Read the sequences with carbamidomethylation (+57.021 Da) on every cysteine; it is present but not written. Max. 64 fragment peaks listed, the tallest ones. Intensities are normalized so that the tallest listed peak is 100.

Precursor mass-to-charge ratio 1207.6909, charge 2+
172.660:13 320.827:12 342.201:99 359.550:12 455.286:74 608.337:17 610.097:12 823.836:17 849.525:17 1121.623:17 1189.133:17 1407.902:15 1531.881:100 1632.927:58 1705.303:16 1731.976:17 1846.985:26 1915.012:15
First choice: DILLLDVTPLSLGIETLGGVFTK
Probability correct: 0.90
Modified residues: none | Elemental formula: C112H188N24O34 | Calculated mass: 2413.3720 Da | Bond coverage: 8 of 22 | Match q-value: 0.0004 | Order not fixed by the main ion series: D1-L3, P9-L12, G13-L17, G18-K23
Peak identities: b3 at 342.201, b4 at 455.286, y6 at 608.337, y11 at 1121.623, y15 at 1531.881, y16 at 1632.927, y17 at 1731.976, y18 at 1846.985

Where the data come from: The sample originates from Trichoplax sp. H2. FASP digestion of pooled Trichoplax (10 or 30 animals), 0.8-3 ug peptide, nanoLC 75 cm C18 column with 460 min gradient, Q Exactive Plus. Sample conditions: material: whole animals. Digestion enzyme: trypsin. Tandem mass spectra were obtained by HCD.